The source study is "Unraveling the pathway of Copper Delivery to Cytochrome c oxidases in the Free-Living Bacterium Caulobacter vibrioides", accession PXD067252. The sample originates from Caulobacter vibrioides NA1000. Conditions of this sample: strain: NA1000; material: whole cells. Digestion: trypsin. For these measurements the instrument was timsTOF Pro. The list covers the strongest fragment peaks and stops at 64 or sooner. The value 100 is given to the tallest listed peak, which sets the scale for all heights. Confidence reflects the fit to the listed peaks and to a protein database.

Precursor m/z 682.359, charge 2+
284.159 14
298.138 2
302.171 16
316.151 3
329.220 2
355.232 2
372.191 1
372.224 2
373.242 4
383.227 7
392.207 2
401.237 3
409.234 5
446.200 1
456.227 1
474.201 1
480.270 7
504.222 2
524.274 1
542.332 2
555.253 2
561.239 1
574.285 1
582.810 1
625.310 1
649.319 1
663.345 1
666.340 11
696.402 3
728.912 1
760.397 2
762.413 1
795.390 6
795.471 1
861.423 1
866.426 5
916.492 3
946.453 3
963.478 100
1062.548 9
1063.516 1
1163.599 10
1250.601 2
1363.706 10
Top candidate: TVTVPAEWAPHR
Match confidence: high, 99%
Runners-up: none
Modified residues: none
Chemical formula: C62H94N18O17
Monoisotopic mass: 1362.7044 Da
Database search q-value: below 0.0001
From protein: Porphyromonas-type peptidyl-arginine deiminase (CCNA_00211, A0A0H3C5E1)
Location: 2-13
Stretches of unproven order: T1-V2, P10-R12
Fragment assignments: b3-H2O = 284.159; int PAE = 298.138; b3 = 302.171; a4 = 373.242; b4-H2O = 383.227; y3-NH3 = 392.207; b4 = 401.237; y3 = 409.234; y4 = 480.270; int PAEWA = 555.253; y5-NH3 = 649.319; y5 = 666.340; y6 = 795.390; y7 = 866.426; y8-NH3 = 946.453; y8 = 963.478; y9 = 1062.548; y10 = 1163.599; p = 1363.706
Likely also present: LSDMGVAM(ox)GLQPK [z=2] - b3 = 316.151; y3 = 372.224; y5 = 542.332; y7 = 760.397; y9 = 916.492